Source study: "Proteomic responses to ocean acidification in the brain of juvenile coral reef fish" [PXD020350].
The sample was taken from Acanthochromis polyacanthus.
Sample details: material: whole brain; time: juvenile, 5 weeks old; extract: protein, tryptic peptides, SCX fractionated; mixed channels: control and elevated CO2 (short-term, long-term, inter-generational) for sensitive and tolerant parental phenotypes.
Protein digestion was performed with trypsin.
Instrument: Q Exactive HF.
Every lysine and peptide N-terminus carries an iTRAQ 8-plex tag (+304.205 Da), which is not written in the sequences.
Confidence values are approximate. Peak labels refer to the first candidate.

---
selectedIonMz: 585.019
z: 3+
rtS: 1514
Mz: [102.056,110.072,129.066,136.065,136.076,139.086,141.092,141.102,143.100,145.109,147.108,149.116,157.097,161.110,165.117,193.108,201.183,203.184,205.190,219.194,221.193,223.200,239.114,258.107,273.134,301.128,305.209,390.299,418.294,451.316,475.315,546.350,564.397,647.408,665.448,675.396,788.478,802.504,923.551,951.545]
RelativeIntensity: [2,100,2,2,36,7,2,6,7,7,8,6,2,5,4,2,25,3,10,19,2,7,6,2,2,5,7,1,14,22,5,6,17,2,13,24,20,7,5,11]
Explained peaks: 451.32 y1; 564.40 y2; 665.45 y3; 802.50 y4; 418.29 b1; 475.32 b2; 546.35 b3; 675.40 b4; 788.48 b5; 951.55 b6; 390.30 a1; 923.55 a6; 129.07 internal GA; 239.11 internal HT; 258.11 internal GAE; 273.13 internal YH-CO; 301.13 internal YH; 102.06 imm. E; 110.07 imm. H; 136.08 imm. Y; 305.21 whole tag
Shortlist:
1. IGAELYHTLK, almost certain, 99%
Mods: only the fixed ones | Formula: C67[13C]14H133N19[15N]2O21 | Calculated mass: 1752.0395 Da | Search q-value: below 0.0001 | Precursor neutral mass: 1752.035 Da